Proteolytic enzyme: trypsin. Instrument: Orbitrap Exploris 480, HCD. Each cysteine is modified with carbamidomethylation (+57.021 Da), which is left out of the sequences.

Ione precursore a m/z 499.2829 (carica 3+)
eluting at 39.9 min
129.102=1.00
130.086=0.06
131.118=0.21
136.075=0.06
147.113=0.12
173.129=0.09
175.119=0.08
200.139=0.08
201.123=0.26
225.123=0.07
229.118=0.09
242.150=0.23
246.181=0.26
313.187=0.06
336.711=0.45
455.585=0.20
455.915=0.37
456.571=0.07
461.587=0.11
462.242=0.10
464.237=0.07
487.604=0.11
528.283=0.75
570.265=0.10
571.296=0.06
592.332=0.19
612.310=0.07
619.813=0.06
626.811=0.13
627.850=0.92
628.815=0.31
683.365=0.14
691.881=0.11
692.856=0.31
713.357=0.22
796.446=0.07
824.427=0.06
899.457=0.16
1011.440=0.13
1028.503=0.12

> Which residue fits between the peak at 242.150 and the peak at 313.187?
The gap amounts to 71.037; the matching residue is alanine (A) at residue mass 71.037.

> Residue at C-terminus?
R = arginine.

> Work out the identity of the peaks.
y(1)	175.119
b(2)-NH3	225.123
b(2)	242.150
b(3)	313.187
y(5)++	336.711
y(12)+++	461.587
y(9)++	528.283
y(10)++	592.332
y(11)++	627.850
y(12)-NH3++	683.365
y(12)++	691.881
b(8)	824.427

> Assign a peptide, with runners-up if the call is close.
1. LQAKPNGDDRLLR, probability 0.99
Likely co-fragmented peptide: IKDIESVTNHDVK [z=3] - y(1) 147.113, y(2) 246.181, y(5) 612.310, y(6) 713.357, y(8) 899.457, y(9) 1028.503